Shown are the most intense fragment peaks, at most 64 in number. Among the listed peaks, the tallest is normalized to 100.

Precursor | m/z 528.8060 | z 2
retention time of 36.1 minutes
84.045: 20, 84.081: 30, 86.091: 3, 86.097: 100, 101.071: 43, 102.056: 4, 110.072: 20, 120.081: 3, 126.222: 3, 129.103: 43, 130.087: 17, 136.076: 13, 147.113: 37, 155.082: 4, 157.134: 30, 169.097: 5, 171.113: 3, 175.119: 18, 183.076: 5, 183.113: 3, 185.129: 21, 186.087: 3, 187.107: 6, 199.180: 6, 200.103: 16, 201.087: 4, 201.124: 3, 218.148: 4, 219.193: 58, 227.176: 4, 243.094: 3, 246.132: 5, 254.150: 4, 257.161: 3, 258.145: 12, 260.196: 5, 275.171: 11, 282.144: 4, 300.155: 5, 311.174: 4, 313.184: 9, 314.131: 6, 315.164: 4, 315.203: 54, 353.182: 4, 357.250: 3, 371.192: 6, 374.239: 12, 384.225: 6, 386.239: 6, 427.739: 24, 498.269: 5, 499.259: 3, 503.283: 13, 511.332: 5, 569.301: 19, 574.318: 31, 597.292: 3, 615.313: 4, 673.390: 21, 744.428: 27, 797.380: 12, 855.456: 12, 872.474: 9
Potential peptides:
#1 LAQAVAEVQK (confidence 99%)
Calculated monoisotopic mass: 1055.5975 Da; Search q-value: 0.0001; Residues whose order the peaks leave open: L1-A2
Assigned peaks: y1 (147.113) | y2 (275.171) | y3 (374.239) | y4 (503.283) | y5 (574.318) | y6 (673.390) | y7 (744.428) | y8 (872.474) | b2 (185.129) | b3 (313.184) | b4 (384.225) | y1-H2O (129.103) | y1-NH3 (130.087) | y2-H2O (257.161) | y2-NH3 (258.145) | y8-NH3 (855.456) | y8-H2O²⁺ (427.739) | a2 (157.134) | internal AV (171.113) | internal AE-H2O (183.076) | internal AQ (200.103) | internal AE (201.087) | internal VAE-H2O (282.144) | internal VAE (300.155) | internal AVAE (371.192) | Imm-E-H2O (84.045) | Imm-K-NH3 (84.081) | Imm-L/I (86.097) | Imm-Q (101.071) | Imm-E (102.056)

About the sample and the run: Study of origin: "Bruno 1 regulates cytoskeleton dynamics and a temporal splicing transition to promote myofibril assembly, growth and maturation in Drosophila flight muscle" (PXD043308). The biological material was derived from Drosophila melanogaster. Sample conditions: material: flight muscle. The proteins had been digested by trypsin. Instrument and fragmentation method: Q Exactive HF, HCD.